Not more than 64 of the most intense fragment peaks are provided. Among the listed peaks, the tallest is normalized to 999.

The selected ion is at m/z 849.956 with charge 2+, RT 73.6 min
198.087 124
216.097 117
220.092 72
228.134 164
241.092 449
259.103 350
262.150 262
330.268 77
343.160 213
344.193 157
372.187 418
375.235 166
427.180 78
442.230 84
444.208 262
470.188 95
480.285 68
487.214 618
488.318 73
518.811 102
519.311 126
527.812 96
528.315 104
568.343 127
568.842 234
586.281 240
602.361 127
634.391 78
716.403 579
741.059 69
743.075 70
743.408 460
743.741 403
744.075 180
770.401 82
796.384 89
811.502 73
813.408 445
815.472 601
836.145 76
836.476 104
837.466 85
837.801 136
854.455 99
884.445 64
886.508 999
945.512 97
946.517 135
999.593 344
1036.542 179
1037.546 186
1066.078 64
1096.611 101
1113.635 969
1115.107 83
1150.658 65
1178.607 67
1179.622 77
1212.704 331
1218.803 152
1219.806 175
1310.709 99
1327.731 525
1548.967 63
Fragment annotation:
262.150,y2
375.235,y3
488.318,y4
602.361,y5
716.403,y6
815.472,y7
886.508,y8
999.593,y9
1113.635,y10
1212.704,y11
1327.731,y12
259.103,b2
372.187,b3
487.214,b4
586.281,b5
813.408,b7
884.445,b8
1096.611,y10-NH3
1310.709,y12-NH3
241.092,b2-H2O
470.188,b4-NH3
796.384,b7-NH3
344.193,a3
228.134,NL internal
343.160,NLD internal
442.230,NLDV internal
Possible peptides:
- [+43.0058]-TNLDVNLAVNNLLSR (high, 99%)
PTMs: carbamylation on the N-terminus; Molecular formula: C71H123N23O25; Calculated mass: 1697.9060 Da; Intensity explained: 64%; Backbone bonds with an ion: 12 of 14; Protein: E3 ubiquitin-protein ligase UBR5 (UBR5, O95071); Order not fixed by the main ion series: T1-N2, S14-R15

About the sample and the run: The origin of the sample is Homo sapiens. Sample conditions: strain: BT-474; material: cultured breast cancer cells; extract: full proteome, hydrophilic strong anion exchange fractionation; fraction: 4. The protease here was trypsin. Ion dissociation was performed by HCD.